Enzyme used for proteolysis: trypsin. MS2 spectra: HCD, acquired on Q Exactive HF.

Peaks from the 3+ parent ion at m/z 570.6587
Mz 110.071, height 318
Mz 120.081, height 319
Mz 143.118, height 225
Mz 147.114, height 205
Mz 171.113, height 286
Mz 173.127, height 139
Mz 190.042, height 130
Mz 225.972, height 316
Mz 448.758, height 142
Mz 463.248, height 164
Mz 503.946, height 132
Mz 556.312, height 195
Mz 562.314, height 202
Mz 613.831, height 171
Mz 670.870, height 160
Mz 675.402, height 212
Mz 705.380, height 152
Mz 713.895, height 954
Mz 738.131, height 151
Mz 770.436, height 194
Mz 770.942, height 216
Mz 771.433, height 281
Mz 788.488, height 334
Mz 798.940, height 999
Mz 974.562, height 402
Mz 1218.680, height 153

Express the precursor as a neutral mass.
Mass (neutral) 1708.954 Da, computed as (m/z − 1.00728) × 3.

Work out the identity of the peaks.
y1 at 147.11; y4 at 463.25; y5 at 562.31; y6 at 675.40; y7 at 788.49; y8 at 974.56; y9++ at 556.31; y10++ at 613.83; y12++ at 713.90; y13++ at 770.44; y14++ at 798.94; b2 at 171.11; y12-NH3++ at 705.38; a2 at 143.12; Imm-H at 110.07; y13++ M+1 at 770.94

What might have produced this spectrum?
LGISIDHWLLVQSTK 99%

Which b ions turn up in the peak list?
b2.

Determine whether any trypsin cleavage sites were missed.
The peptide contains none.

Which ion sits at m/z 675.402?
It is y6 at m/z 675.402: the last 6 residues (LVQSTK), charge 1+.

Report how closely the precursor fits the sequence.
With a calculated m/z of 570.6577, the error comes to +1.8 ppm.